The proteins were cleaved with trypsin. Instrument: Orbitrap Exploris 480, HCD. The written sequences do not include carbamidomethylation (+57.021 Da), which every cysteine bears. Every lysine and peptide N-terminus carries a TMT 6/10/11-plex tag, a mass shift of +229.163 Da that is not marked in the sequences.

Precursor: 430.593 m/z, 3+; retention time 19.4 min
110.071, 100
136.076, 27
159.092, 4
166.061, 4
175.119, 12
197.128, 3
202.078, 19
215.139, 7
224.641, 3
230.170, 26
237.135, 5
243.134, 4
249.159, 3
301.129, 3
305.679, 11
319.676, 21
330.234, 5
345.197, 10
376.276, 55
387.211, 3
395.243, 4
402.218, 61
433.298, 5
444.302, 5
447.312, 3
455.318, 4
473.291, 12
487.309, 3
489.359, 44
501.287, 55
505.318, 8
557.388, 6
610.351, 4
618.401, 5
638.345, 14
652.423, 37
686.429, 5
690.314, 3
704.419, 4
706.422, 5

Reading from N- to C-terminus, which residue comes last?
Lysine, written K.

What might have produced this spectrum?
  GDVHYIK (98%)

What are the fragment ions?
{"376.276": "y1", "489.359": "y2", "652.423": "y3", "395.243": "y4²⁺", "402.218": "b2", "501.287": "b3", "638.345": "b4", "319.676": "b4²⁺", "473.291": "a3", "610.351": "a4", "237.135": "VH internal", "301.129": "HY internal", "110.071": "immonium H", "136.076": "immonium Y", "230.170": "whole tag"}

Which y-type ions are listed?
y1, y2, y3 and y4.